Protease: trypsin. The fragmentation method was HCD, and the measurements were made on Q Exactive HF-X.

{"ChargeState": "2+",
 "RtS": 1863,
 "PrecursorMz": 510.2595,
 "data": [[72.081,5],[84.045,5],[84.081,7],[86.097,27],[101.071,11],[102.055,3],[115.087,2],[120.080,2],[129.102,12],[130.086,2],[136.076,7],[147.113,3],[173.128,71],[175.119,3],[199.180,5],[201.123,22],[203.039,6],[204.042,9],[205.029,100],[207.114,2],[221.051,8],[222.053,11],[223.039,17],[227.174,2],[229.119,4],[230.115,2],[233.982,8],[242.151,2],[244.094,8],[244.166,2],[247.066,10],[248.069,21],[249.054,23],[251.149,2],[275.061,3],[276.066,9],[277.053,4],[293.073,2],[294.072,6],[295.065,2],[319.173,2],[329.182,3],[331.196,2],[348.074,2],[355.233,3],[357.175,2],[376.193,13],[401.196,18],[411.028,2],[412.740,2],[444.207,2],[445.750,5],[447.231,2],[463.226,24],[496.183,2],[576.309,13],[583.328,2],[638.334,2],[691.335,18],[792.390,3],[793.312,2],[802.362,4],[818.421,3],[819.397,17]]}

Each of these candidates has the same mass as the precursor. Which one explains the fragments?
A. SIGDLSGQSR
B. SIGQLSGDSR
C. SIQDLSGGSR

The answer is C.

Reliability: high, 99%
Identified fragments:
173.128: a2
86.097: imm(L/I)
463.226: y5
201.123: b2
401.196: y8-H2O++
691.335: y7
819.397: y8
576.309: y6
376.193: y4
101.071: imm(Q)
84.045: imm(Q-NH3)
802.362: y8-NH3
329.182: b3
175.119: y1
444.207: b4
319.173: y3
357.175: internal-IQD